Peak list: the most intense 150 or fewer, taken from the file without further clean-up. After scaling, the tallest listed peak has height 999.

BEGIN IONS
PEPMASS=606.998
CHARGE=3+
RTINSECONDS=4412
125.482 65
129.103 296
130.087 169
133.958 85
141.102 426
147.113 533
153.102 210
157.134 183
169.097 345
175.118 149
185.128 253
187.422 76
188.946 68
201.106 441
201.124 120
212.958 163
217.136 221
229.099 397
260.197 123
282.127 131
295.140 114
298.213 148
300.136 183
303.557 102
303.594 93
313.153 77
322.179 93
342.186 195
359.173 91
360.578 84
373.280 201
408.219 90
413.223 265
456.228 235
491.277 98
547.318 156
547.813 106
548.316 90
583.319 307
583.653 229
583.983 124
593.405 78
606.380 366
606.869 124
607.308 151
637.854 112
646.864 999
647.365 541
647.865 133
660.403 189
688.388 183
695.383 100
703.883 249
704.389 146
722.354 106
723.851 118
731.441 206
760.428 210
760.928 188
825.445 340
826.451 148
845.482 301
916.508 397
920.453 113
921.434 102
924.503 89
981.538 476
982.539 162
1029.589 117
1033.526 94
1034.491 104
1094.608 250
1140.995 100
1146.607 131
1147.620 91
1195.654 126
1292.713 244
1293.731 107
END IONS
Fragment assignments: 147.113 is y1 +K, 260.197 is y2 +L, 373.280 is y3 +L, 688.388 is y6 +EAD, 825.445 is y7 +H, 924.503 is y8 +V, 981.538 is y9 +G, 491.277 is y9++, 1094.608 is y10 +L, 547.813 is y10++, 1195.654 is y11 +T, 1292.713 is y12 +P, 646.864 is y12++, 703.883 is y13++ +N, 760.428 is y14++ +L, 583.319 is y16+++ +PM, 169.097 is b2 +AP, 300.136 is b3 +M, 413.223 is b4 +L, 723.851 is b14++, 129.103 is y1-H2O, 130.087 is y1-NH3, 637.854 is y12-H2O++, 695.383 is y13-NH3++, 282.127 is b3-H2O, 141.102 is a2, 201.106 is internal PM-CO, 229.099 is internal PM, 342.186 is internal PML, 359.173 is internal MLN, 456.228 is internal PMLN, 548.316 is y10++ isotope, 583.653 is y16+++ isotope, 583.983 is y16+++ 2nd isotope, 647.365 is y12++ isotope, 647.865 is y12++ 2nd isotope, 704.389 is y13++ isotope, 760.928 is y14++ isotope, 826.451 is y7 isotope, 982.539 is y9 isotope
Leading candidate: APMLNPTLGVHEADLLK (confidence 0.99)
Modifications: none; Molecular formula: C81H135N21O24S; Intensity explained: 64%; Measured neutral mass: 1817.972 Da; Residues the ladder does not order: E12-D14

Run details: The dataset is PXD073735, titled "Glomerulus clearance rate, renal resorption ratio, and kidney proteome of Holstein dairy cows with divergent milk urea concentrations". The sample originates from Bos taurus. The sample: strain: German Holstein; material: kidney cortex and medulla; medium: total mixed ration, 15% crude protein. The peptides come from proteins digested with trypsin. Note that the instrument was Q Exactive HF.